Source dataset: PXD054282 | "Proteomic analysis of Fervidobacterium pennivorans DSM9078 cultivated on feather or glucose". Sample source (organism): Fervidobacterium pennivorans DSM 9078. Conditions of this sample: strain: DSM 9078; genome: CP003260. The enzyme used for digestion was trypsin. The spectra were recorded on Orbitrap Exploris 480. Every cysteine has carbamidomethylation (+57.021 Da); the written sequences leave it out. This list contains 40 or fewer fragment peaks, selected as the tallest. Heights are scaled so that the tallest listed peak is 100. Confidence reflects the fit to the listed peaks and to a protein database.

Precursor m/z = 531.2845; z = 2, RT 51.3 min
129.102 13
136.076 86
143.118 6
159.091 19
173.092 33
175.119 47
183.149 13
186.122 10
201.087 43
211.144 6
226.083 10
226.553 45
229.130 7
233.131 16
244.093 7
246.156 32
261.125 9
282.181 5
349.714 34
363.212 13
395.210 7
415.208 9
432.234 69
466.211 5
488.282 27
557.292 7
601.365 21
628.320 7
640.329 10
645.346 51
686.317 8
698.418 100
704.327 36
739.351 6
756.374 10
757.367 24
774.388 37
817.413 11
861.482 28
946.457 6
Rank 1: AEYPLAIER
Confidence: 99%
Modifications: none | Error: -0.8 ppm | Share of listed intensity explained: 47% | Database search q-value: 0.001 | Taxon: Fervidobacterium pennivorans | Observed mass: 1060.554 Da
Identified fragments: y1 = 175.119, y4 = 488.282, y5 = 601.365, y6 = 698.418, y6++ = 349.714, y7 = 861.482, b2 = 201.087, a2 = 173.092, int. PL-CO = 183.149, int. PL = 211.144, int. PLA = 282.181, imm. Y = 136.076
Likely also present: M(+15.99)LKEEGIENVWAR [z=3] - y2 = 246.156, b2 = 261.125, y3 = 432.234, y5 = 645.346, b6 = 704.327, y6 = 774.388, b7 = 817.413, b8 = 946.457